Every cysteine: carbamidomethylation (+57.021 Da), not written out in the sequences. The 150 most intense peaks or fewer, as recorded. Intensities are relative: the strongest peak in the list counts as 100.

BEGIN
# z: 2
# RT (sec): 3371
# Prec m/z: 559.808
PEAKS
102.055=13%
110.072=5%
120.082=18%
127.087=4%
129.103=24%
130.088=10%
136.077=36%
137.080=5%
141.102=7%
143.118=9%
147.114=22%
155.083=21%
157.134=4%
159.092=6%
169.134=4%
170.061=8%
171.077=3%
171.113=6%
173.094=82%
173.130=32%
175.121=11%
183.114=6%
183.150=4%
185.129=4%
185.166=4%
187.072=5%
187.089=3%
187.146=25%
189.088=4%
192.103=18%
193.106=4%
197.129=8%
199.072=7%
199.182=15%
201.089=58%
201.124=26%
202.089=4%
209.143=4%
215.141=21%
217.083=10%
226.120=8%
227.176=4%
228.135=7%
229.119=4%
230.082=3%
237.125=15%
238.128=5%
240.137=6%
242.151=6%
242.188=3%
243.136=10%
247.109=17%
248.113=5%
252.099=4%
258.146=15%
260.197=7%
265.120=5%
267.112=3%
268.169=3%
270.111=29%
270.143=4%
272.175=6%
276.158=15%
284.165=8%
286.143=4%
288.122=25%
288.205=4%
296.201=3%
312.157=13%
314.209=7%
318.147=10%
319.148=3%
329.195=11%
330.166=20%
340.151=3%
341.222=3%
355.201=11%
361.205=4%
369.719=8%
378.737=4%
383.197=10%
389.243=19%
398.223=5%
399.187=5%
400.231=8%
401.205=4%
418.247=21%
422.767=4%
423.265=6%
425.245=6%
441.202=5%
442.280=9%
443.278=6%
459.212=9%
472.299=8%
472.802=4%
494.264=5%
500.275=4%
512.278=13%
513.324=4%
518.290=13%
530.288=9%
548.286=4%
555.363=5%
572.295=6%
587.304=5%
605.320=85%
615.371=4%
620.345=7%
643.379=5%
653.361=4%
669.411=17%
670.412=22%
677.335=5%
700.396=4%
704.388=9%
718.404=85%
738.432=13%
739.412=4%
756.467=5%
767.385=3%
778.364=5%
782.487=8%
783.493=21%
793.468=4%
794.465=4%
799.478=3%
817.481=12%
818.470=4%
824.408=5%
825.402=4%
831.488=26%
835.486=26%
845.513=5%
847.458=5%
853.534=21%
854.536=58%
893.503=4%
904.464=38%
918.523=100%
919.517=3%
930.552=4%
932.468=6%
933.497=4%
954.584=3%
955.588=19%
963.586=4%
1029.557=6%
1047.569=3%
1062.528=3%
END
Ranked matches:
1. AESLISQ(+0.98)LEK, 99%
Elemental formula: C48H83N11O19
Matched intensity: 40%
Bond coverage: 9 of 9
Precursor neutral mass: 1117.601 Da
Assigned peaks: 102.06 (Imm-E); 129.10 (y(1)-H2O); 130.09 (y(1)-NH3); 147.11 (y(1)); 173.09 (a(2)); 201.09 (b(2)); 258.15 (y(2)-H2O); 270.11 (b(3)-H2O); 276.16 (y(2)); 288.12 (b(3)); 296.20 (internal SLI-H2O); 312.16 (internal ESL-H2O); 314.21 (internal SLI); 330.17 (internal ESL); 383.20 (b(4)-H2O); 389.24 (y(3)); 401.21 (b(4)); 459.21 (internal SQ(+0.98)LE); 500.28 (y(4)-H2O); 518.29 (y(4)); 587.30 (y(5)-H2O); 605.32 (y(5)); 700.40 (y(6)-H2O); 718.40 (y(6)); 831.49 (y(7)); 918.52 (y(8)); 1029.56 (y(9)-H2O); 1047.57 (y(9))

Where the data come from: The sample was digested using trypsin. Setup: Orbitrap Fusion Lumos, HCD.